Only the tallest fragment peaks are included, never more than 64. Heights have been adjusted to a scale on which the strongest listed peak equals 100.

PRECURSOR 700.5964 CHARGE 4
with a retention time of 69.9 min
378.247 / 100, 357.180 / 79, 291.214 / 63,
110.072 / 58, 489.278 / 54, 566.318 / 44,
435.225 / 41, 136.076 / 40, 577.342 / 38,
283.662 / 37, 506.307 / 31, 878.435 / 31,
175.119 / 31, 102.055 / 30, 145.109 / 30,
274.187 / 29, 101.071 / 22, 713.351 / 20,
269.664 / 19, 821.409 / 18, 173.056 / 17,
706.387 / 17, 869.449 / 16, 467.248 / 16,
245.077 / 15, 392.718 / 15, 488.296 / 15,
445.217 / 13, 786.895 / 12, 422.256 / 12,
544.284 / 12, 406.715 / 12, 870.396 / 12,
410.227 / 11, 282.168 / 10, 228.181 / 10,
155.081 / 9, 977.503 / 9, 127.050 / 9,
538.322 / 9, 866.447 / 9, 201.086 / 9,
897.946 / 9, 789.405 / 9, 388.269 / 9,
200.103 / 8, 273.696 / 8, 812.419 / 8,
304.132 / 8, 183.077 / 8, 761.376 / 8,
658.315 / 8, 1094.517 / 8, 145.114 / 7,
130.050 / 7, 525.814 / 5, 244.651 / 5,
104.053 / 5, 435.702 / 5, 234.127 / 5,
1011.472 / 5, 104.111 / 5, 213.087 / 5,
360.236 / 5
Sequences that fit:
#1 (itraq4)-HQGVM(ox)VGMGQK(itraq4)DSYVGDEAQSK(itraq4), 99%
Elemental formula: C109[13C]9H191N32[15N]3O39S2
Mass error: -4.6 ppm
Bonds covered: 16 of 21
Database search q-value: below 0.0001
Interpreted peaks:
- 291.214: y1
- 378.247: y2
- 506.307: y3
- 577.342: y4
- 706.387: y5
- 821.409: y6
- 878.435: y7
- 977.503: y8
- 282.168: b1
- 410.227: b2
- 467.248: b3
- 234.127: b3^2
- 566.318: b4
- 283.662: b4^2
- 713.351: b5
- 357.180: b5^2
- 812.419: b6
- 406.715: b6^2
- 869.449: b7
- 435.225: b7^2
- 786.895: b12^2
- 274.187: y1-NH3
- 360.236: y2-H2O
- 488.296: y3-H2O
- 489.278: y3-NH3
- 244.651: y3-H2O^2
- 538.322: a4
- 173.056: int(GD)
- 183.077: int(EA-H2O)
- 200.103: int(AQ)
- 201.086: int(EA)
- 245.077: int(DE)
- 304.132: int(GVM(ox))
- 101.071: imm Q
- 102.055: imm E
- 104.053: imm M
- 110.072: imm H
- 136.076: imm Y
- 145.109: intact tag

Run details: Species: Mus musculus. Experimental condition: material: primary astrocytes; extract: singly phosphorylated peptides; fraction: 2. The enzyme used for digestion was trypsin. Acquisition was done on Q Exactive.